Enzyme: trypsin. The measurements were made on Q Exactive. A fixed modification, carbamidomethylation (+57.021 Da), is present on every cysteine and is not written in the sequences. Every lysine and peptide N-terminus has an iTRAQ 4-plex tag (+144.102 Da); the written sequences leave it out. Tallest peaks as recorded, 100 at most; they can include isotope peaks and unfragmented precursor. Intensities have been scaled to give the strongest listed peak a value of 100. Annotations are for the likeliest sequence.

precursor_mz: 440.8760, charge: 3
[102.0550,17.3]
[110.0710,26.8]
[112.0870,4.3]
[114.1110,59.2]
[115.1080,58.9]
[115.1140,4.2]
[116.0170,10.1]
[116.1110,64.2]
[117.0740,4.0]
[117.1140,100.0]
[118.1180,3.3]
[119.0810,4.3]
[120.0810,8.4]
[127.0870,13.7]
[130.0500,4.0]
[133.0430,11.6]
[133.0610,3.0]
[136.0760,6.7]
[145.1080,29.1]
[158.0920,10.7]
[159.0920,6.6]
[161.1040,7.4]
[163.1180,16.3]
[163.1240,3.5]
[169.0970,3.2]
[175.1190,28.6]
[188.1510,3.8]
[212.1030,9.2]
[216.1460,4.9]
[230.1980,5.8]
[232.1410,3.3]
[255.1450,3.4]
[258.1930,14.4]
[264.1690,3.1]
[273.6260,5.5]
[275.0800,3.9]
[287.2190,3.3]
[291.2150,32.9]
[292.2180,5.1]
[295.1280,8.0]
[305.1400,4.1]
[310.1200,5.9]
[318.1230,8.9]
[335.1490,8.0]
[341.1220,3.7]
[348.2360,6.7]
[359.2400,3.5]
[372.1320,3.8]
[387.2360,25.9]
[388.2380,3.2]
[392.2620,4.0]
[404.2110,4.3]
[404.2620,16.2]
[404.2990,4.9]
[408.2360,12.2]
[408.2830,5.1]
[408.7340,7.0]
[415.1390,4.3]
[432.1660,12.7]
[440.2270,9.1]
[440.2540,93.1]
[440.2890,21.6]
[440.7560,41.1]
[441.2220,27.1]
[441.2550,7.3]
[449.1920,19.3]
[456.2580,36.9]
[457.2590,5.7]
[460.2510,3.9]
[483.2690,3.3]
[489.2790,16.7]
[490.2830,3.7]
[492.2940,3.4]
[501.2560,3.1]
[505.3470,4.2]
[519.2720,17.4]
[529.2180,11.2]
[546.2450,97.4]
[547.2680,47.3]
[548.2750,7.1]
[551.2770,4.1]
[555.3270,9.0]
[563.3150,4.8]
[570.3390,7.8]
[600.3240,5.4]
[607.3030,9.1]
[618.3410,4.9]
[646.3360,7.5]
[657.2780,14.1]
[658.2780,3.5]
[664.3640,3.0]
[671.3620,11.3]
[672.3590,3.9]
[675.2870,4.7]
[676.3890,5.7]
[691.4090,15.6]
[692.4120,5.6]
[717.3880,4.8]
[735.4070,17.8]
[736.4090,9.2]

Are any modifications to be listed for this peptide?
No, none to report.

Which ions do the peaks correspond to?
102.06 immonium E; 112.09 immonium R-NH3; 114.11 reporter; 115.11 reporter; 115.11 reporter; 116.11 reporter; 117.11 reporter; 118.12 reporter 13C; 133.04 immonium C(cam); 145.11 intact tag; 158.09 y1-NH3; 175.12 y1; 230.20 a1; 258.19 b1; 273.63 y4++; 318.12 y2-NH3; 335.15 y2; 359.24 a2; 372.13 int. PNC; 387.24 b2; 388.24 b2 13C; 432.17 y3-NH3; 449.19 y3; 519.27 a3; 529.22 y4-NH3; 546.25 y4; 547.27 b3; 548.28 b3 13C; 618.34 a4; 646.34 b4; 657.28 y5-H2O; 658.28 y5-H2O 13C; 675.29 y5

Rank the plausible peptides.
1. LECVEPNCR: secure, 99%

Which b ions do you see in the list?
b1, b2, b3 and b4.